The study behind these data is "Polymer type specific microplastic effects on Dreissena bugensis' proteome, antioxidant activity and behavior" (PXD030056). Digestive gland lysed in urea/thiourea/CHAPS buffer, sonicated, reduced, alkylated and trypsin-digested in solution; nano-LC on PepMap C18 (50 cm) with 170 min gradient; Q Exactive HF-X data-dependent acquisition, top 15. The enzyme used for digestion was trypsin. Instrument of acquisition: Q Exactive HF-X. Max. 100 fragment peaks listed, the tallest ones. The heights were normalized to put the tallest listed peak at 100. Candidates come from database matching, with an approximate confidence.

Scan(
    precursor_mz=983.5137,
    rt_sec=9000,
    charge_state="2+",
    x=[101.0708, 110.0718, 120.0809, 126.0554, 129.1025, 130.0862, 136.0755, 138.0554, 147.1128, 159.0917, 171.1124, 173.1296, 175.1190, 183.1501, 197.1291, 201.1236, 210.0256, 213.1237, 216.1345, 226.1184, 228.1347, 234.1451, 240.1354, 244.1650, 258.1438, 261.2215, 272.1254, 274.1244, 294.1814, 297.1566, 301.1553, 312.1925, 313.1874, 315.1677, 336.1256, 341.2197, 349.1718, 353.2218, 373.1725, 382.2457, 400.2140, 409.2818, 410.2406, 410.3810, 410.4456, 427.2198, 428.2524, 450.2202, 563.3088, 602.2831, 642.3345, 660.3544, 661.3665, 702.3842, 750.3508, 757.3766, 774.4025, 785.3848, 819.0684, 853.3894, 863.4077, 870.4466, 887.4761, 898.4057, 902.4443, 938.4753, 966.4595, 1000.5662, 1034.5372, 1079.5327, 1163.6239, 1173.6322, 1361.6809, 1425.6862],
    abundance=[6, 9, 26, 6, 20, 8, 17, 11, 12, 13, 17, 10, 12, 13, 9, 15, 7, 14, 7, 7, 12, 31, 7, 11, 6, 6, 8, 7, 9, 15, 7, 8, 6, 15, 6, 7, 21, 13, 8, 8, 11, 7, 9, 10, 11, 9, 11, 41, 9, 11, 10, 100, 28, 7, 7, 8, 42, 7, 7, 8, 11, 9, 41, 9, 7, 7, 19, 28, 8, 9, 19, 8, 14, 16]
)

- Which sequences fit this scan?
  1. IGIGSLDM[+15.9949]YILNPITDSK | very strong

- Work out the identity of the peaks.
  y_1+ (147.1128) | y_2+ (234.1451) | y_3+ (349.1718) | y_4+ (450.2202) | y_5+ (563.3088) | y_6+ (660.3544) | y_7+ (774.4025) | y_8+ (887.4761) | y_9+ (1000.5662) | y_10+ (1163.6239) | y_12+ (1425.6862) | b_2+ (171.1124) | b_4+ (341.2197) | b_5+ (428.2524) | b_9+ (966.4595) | b_10+ (1079.5327) | y_1-H2O+ (129.1025) | y_1-NH3+ (130.0862) | y_2-H2O+ (216.1345) | y_6-H2O+ (642.3345) | y_7-NH3+ (757.3766) | y_8-NH3+ (870.4466) | b_5-H2O+ (410.2406) | b_8-H2O+ (785.3848) | internal SL-CO (173.1296) | internal SL (201.1236) | internal LN (228.1347) | internal IGS-H2O (240.1354) | internal IGS (258.1438) | internal PIT-H2O (294.1814) | internal PIT (312.1925) | internal GIGS (315.1677) | internal GSLD (373.1725) | internal PITD (427.2198) | Imm-Y (136.0755)